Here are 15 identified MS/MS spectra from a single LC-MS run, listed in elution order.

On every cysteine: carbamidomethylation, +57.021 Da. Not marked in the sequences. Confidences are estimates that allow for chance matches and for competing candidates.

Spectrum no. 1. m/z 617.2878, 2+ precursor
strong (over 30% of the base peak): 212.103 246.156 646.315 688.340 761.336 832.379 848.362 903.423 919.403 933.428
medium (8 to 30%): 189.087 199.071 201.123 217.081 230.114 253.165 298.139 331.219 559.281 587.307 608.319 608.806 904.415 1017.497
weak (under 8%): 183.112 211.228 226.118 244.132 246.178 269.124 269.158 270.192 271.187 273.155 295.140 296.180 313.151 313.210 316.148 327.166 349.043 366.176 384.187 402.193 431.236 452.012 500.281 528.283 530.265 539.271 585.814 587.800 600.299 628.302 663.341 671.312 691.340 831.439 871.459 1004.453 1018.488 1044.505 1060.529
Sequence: ASAATADSPTDAR
Posterior probability: 0.99
Peak identities:
int TD-28	189.087
int TD-18	199.071
b3-18	212.103
int TD	217.081
b3	230.114
y2	246.156
b5-18	384.187
b5	402.193
y5	559.281
y6-18	628.302
y6	646.315
y7	761.336
y8	832.379
y9	933.428
y10	1004.453

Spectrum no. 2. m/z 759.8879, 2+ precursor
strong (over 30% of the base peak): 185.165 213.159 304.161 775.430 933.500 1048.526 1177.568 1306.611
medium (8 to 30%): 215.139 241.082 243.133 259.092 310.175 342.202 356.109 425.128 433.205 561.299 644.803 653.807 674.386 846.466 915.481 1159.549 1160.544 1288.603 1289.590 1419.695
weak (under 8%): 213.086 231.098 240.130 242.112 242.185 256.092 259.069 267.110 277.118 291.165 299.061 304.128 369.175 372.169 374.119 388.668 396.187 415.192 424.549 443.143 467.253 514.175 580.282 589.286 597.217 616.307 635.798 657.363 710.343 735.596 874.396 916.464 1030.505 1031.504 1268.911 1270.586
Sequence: VIEEDSATLKEER
Posterior probability: 0.99
Peak identities:
a2	185.165
b2	213.159
int TL	215.139
int EE-28	231.098
int EE-18	241.082
int LK	242.185
int IE	243.133
int EE	259.092
y2	304.161
b3	342.202
int EED-18	356.109
int EED	374.119
y3-18	415.192
y3	433.205
y8^2	467.253
y4	561.299
y10-18^2	580.282
y10^2	589.286
y11-18^2	644.803
y11^2	653.807
y5-17	657.363
y5	674.386
y6	775.430
y7	846.466
y8-18	915.481
y8-17	916.464
y8	933.500
y9-17	1031.504
y9	1048.526
y10-18	1159.549
y10-17	1160.544
y10	1177.568
y11-18	1288.603
y11-17	1289.590
y11	1306.611
y12	1419.695

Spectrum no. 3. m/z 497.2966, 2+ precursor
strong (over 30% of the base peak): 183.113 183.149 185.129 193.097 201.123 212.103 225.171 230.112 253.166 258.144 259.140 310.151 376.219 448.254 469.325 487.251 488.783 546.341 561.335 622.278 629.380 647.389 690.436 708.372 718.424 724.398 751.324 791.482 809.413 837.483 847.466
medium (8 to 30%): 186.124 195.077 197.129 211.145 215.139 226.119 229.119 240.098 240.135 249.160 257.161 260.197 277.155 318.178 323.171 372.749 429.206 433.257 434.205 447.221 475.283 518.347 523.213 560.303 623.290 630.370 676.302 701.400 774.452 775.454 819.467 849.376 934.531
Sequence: RLYLTATR
Posterior probability: 0.99
Peak identities:
b2-17	253.166
y2-17	259.140
b3	433.257
y4	448.254
prec-17^2	488.783
a4	518.347
b4	546.341
y5	561.335
b5-18	629.380
b5	647.389
b6-17	701.400
b6	718.424
y6	724.398
a7	791.482
b7	819.467
y7	837.483

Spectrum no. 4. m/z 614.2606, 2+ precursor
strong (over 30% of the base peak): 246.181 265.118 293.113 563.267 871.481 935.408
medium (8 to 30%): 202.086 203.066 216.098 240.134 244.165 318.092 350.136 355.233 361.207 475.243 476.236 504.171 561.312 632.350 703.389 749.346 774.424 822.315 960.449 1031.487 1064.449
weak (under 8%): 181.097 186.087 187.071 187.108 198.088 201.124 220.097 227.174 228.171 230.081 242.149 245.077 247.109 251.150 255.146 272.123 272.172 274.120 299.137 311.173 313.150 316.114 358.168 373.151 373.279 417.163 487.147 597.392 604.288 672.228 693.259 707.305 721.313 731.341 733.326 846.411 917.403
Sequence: YEGEWSDDVK
Posterior probability: 0.99
Peak identities:
int EG	187.071
int SD	203.066
y2-18	228.171
y2	246.181
a2	265.118
int WS	274.120
b2	293.113
int EGE	316.114
int SDD	318.092
b3	350.136
y3	361.207
int GEW	373.151
int SDDV	417.163
y4	476.236
int WSDD	504.171
y5	563.267
y6-18	731.341
y6	749.346
y8-18	917.403
y8	935.408
y9	1064.449

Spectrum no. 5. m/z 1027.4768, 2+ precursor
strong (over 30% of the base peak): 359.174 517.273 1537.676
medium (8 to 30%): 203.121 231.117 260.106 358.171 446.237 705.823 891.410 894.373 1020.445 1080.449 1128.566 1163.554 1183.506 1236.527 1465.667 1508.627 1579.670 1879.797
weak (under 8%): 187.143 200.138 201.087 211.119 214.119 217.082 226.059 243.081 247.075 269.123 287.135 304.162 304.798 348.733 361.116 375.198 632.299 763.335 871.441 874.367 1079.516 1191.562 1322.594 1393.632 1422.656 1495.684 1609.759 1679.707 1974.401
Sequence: VMQVADARYEQMDAAAER
Posterior probability: 0.99
Peak identities:
int AE	201.087
a2	203.121
int AAA	214.119
b2	231.117
int MD	247.075
int MQ	260.106
y2-17	287.135
y2	304.162
y3-17	358.171
b3	359.174
y3	375.198
y4	446.237
y5	517.273
y6	632.299
y12^2	705.823
y7	763.335
b8	871.441
y8-17	874.367
y8	891.410
y9	1020.445
b10	1163.554
y10	1183.506
y11-17	1322.594
y12-17	1393.632
b12	1422.656
y13-17	1508.627
b13	1537.676
y14-17	1579.670

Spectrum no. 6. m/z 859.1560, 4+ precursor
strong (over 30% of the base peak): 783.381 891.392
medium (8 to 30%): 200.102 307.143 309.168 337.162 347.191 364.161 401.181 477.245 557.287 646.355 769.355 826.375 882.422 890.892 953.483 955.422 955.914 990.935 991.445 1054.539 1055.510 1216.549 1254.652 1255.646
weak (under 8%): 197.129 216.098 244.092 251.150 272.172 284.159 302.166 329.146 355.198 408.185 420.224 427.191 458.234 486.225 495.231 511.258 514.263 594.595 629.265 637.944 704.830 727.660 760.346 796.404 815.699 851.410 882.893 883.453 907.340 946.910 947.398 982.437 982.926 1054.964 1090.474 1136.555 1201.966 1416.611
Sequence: AGAHGTALARDDTNGENEEAQASLTAVPEHLCK
Posterior probability: 0.99
Peak identities:
int VP	197.129
b3	200.102
int TN	216.098
int EN	244.092
int HL	251.150
y2	307.143
a4	309.168
int EAQ	329.146
b4	337.162
int PEH	364.161
y3	420.224
y8^2	477.245
b6	495.231
b11^2	511.258
y4	557.287
b15^2	704.830
b16-18^2	760.346
b16^2	769.355
y6	783.381
b17^2	826.375
b18^2	890.892
b18^2 M+1	891.392
b19-17^2	946.910
y8	953.483
b19^2	955.422
b20^2	990.935
b20^2 M+1	991.445
y9	1054.539
b21^2	1054.964
b22^2	1090.474
b12	1136.555
y11	1254.652
y11 M+1	1255.646

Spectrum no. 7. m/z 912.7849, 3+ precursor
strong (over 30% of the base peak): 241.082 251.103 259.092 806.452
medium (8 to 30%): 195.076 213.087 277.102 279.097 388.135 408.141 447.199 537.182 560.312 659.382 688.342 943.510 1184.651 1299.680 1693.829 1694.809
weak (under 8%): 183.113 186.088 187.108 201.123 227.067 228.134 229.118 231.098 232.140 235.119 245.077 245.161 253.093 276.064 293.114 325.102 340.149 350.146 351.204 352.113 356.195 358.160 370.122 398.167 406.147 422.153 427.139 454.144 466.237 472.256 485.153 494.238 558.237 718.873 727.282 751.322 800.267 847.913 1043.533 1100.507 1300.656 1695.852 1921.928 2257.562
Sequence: GLGQPPHDIQPCHDGAIHFVSLQGR
Posterior probability: 0.90
Peak identities:
b3	228.134
y2	232.140
int PHD	350.146
b4	356.195
int PPHD	447.199
y8^2	472.256
int HDIQ	494.238
y5	560.312
y6	659.382
int PPHDIQ	688.342
y13^2	718.873
y7	806.452
y8	943.510
b10	1043.533
y11	1184.651
y12	1299.680
y15	1693.829

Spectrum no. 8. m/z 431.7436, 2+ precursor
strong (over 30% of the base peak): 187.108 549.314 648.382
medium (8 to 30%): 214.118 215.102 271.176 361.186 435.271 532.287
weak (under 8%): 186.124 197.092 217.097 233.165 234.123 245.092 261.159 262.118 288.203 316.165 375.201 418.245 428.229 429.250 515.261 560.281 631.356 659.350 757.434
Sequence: DVVNFLR
Posterior probability: 0.99
Peak identities:
int VN-28	186.124
a2	187.108
b2-18	197.092
int VN	214.118
b2	215.102
int FL-28	233.165
int NF-28	234.123
int FL	261.159
int NF	262.118
y2-17	271.176
y2	288.203
int VNF	361.186
int NFL	375.201
y3-17	418.245
y3	435.271
y4-17	532.287
y4	549.314
y5-17	631.356
y5	648.382

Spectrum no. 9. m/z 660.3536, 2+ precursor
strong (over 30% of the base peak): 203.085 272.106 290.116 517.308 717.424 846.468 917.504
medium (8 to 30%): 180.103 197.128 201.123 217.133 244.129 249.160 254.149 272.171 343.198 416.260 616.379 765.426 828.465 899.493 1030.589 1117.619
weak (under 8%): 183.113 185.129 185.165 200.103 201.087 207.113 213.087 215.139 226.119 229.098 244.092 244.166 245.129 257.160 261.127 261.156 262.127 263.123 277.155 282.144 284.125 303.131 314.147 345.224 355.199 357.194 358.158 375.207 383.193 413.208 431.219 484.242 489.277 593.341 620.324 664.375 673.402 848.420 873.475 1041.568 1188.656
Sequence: MASLAETVTAAVR
Posterior probability: 0.99
Peak identities:
int SL-18	183.113
int LA	185.129
int AE	201.087
int SL	201.123
b2	203.085
int TAA-18	226.119
int TAA	244.129
y2-17	257.160
b3-18	272.106
b3	290.116
int ASLA	343.198
y3	345.224
y4	416.260
y5	517.308
y6	616.379
y7	717.424
y8	846.468
y9-18	899.493
y9	917.504
y10	1030.589
y11	1117.619
y12	1188.656

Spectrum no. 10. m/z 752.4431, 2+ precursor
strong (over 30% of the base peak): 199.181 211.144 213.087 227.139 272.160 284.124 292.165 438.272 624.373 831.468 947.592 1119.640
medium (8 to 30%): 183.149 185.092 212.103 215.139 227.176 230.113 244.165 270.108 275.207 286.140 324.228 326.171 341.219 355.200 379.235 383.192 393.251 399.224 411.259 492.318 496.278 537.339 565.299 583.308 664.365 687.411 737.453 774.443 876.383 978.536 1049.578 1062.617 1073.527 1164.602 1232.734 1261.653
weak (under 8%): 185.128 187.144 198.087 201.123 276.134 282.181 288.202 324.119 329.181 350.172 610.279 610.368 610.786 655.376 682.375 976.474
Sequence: SALLGDPLISVYKK
Posterior probability: 0.99
Peak identities:
a3	244.165
int GDP	270.108
b3	272.160
y2	275.207
int LGD	286.140
int PLI	324.228
int DPL	326.171
int SVY	350.172
int LGDP	383.192
int LLGD	399.224
int PLIS	411.259
y3	438.272
y4	537.339
y5	624.373
y6	737.453
y8	947.592
y9	1062.617
y10	1119.640
y11	1232.734

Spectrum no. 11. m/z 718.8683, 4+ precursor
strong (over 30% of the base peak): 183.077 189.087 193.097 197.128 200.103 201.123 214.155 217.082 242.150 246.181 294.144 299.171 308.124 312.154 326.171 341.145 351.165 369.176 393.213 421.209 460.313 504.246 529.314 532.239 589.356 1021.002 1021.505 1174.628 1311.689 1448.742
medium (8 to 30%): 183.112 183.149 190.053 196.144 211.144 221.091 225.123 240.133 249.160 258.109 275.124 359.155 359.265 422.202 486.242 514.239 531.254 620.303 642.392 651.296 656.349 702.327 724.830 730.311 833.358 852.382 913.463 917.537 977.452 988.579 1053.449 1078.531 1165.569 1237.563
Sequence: VAQLSGYISEASAFHHGEASLQETIVK
Posterior probability: 0.90
Peak identities:
y2	246.181
int GEA	258.109
b3	299.171
int SGY	308.124
int QET-18	341.145
int QET	359.155
y3	359.265
int LSGY	421.209
y4	460.313
y5	589.356
y12^2	656.349
y8	917.537
y19^2	1021.002
y19^2 M+1	1021.505
b21^2	1078.531
y11	1174.628
y12	1311.689
y13	1448.742

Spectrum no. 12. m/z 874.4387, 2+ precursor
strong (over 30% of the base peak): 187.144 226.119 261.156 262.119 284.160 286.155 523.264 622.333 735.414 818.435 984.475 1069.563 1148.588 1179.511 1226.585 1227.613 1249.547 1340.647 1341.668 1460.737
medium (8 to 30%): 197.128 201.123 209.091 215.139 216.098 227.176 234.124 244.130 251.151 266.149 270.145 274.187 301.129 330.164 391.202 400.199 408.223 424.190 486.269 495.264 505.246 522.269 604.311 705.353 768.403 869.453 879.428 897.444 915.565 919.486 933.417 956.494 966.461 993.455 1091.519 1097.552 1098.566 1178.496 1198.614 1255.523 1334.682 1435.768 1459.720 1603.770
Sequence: TLDRYFTSLENFNK
Posterior probability: 0.99
Peak identities:
a2	187.144
b2-18	197.128
b2	215.139
y2-17	244.130
y2	261.156
b3	330.164
y3-17	391.202
y3	408.223
b4	486.269
y4-17	505.246
y4	522.269
a7	869.453
b7-18	879.428
b7	897.444
b8-18	966.461
b8	984.475
a9	1069.563
b9	1097.552
a10	1198.614
b10	1226.585
b11	1340.647

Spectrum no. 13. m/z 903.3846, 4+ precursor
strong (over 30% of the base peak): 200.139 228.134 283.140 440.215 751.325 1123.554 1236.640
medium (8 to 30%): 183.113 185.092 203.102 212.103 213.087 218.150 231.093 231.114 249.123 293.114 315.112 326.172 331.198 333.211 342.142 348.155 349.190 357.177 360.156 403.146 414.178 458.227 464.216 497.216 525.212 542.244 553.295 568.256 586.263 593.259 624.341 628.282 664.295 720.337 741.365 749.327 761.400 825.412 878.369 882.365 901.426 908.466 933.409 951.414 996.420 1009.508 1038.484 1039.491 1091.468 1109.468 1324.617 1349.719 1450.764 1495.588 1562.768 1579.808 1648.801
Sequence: TTYPGQMTAYEFTEFCEDNRSSLMSAEDMAK
Posterior probability: 0.90
Peak identities:
b2-18	185.092
y2-18	200.139
b2	203.102
y2	218.150
b3-18	348.155
y3	349.190
y4	464.216
y5	593.259
y6	664.295
y13^2	720.337
y7	751.325
y8	882.365
b9-18	933.409
b9	951.414

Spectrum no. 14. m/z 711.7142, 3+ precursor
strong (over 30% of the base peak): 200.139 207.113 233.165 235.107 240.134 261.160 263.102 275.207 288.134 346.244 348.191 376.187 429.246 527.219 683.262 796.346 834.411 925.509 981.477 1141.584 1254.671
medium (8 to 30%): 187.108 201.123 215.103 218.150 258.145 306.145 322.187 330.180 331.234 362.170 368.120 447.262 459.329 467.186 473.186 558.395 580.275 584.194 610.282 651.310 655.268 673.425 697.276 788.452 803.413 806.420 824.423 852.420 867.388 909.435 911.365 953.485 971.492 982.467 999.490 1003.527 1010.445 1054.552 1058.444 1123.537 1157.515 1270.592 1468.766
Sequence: VASFLFDVLSEHDDVIAKK
Posterior probability: 0.98
Peak identities:
b3-18	240.134
b3	258.145
y2	275.207
int ASF-18	288.134
int ASF	306.145
int SFL-18	330.180
y3	346.244
int SFL	348.191
int FDV	362.170
int HDD	368.120
int LFD	376.187
y4	459.329
int HDDV	467.186
y5	558.395
y6	673.425
y7	788.452
y8	925.509
y9	1054.552
y10	1141.584
y11	1254.671
y13	1468.766

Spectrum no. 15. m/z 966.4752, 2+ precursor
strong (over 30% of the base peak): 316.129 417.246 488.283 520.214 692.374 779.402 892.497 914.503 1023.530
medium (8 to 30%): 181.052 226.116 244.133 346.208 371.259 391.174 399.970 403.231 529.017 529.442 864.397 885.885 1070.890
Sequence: LGFWEEFMISGFAAGAAK
Posterior probability: 0.90
Peak identities:
int WE	316.129
y4	346.208
int GFW	391.174
y5	417.246
y6	488.283
y8	692.374
y9	779.402
y10	892.497
y11	1023.530

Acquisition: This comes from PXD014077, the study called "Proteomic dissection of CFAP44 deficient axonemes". Species of origin: Leishmania mexicana MHOM/GT/2001/U1103. Experimental condition: strain: MHOM/GT/2001/U1103 Cas9 T7; material: flagellar skeletons (axonemes) of promastigotes; genotype: parental (Cas9 T7); extract: detergent- and salt-insoluble flagellar skeleton fraction. The enzyme used for digestion was trypsin. How were the spectra acquired? On Q Exactive, using HCD.